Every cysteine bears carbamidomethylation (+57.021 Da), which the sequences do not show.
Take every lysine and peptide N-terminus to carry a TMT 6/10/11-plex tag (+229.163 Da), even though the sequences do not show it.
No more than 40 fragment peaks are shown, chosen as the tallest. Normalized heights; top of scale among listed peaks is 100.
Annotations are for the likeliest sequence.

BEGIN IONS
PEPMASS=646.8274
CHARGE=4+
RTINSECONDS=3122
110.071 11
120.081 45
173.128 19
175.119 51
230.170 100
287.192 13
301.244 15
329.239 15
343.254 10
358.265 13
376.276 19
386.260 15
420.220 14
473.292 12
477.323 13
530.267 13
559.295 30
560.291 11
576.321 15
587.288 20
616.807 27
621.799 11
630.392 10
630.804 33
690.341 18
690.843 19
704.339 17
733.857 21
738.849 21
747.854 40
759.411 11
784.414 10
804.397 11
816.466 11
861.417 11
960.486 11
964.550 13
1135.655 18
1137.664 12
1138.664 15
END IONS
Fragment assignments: immonium F (120.081) | y1 (175.119) | cleaved tag (230.170) | b1 (287.192) | a2 (358.265) | b2 (386.260) | b3 (473.292) | b8^2+ (530.267) | y5-17 (559.295) | y5 (576.321) | b9^2+ (587.288) | b10-18^2+ (621.799) | b10^2+ (630.804) | b11^2+ (704.339) | b12-18^2+ (738.849) | b12^2+ (747.854) | y7-17 (759.411) | b6-17 (784.414) | b13^2+ (804.397) | b14^2+ (861.417) | y9-17 (960.486)
Assignment: GVSGDREENSFSLNSSISSARR (confident)
Mods: only the fixed ones; Formula: C102[13C]4H175N34[15N]O40; Precursor mass error: -1.4 ppm; Share of listed intensity explained: 63%; Cleavages seen: 12 of 21; From protein: Microtubule-associated protein 2 (Map2, P20357); Location: 1558-1579; Protein's organism: Mus musculus; Neutral mass: 2583.280 Da; Stretches of unproven order: G4-E8, S15-I17, S18-R21

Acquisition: The sample under study is from Mus musculus. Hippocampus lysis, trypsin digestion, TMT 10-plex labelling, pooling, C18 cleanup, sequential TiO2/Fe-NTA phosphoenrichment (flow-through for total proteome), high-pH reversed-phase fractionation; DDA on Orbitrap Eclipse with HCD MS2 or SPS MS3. The sample: strain: C57BL/6J background; material: hippocampus; time: postnatal day 20; extract: total proteome (phospho-enrichment flow-through), high-pH reversed-phase fraction; tmt mix: 5 control and 5 Ndr1/2 double knockout hippocampi; fraction: high-pH fraction 4. The proteins were cleaved with trypsin. Fragmentation was carried out by HCD, with Orbitrap Eclipse as the instrument.